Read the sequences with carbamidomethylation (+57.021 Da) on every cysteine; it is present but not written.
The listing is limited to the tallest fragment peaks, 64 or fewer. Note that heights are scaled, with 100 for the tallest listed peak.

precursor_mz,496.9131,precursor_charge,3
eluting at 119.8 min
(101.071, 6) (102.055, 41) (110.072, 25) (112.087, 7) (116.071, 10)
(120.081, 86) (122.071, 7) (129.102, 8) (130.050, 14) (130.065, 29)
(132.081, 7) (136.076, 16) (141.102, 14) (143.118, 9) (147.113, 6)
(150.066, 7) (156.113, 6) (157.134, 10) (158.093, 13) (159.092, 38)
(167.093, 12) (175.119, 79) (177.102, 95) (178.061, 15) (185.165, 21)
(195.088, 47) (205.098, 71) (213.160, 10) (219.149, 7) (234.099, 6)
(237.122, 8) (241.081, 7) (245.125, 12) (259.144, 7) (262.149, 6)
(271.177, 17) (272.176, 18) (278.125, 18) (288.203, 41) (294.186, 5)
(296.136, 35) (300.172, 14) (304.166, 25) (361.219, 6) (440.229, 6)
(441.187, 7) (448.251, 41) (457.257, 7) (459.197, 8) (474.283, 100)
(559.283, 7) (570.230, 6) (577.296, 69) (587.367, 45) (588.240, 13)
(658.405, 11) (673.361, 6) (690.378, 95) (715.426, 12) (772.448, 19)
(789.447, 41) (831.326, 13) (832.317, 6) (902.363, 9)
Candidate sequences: {"GHTYEEGGALWLR": 0.99}
Mods: none
Formula: C67H97N19O20
Protein: Arginine--tRNA ligase (argS, Q7WDQ0)
Position in protein: 286-298
Organism: Bordetella bronchiseptica
Precursor neutral mass: 1487.717 Da
Order not fixed by the main ion series: G1-H2
Peaks accounted for: 102.055 -> E immonium, 110.072 -> H immonium, 112.087 -> R-NH3 immonium, 136.076 -> Y immonium, 158.093 -> y1-NH3, 159.092 -> W immonium, 167.093 -> a2, 175.119 -> y1, 195.088 -> b2, 271.177 -> y2-NH3, 272.176 -> int. LW-CO, 278.125 -> b3-H2O, 288.203 -> y2, 294.186 -> y4²⁺, 296.136 -> b3, 300.172 -> int. LW, 441.187 -> b4-H2O, 457.257 -> y3-NH3, 459.197 -> b4, 474.283 -> y3, 570.230 -> b5-H2O, 587.367 -> y4, 588.240 -> b5, 658.405 -> y5, 715.426 -> y6, 772.448 -> y7, 831.326 -> b8, 902.363 -> b9

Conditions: Organism(s): Bordetella bronchiseptica. Conditions of this sample: material: cells; medium: Stainer-Scholte medium. Digestion protease: trypsin. MS/MS acquired on Q Exactive.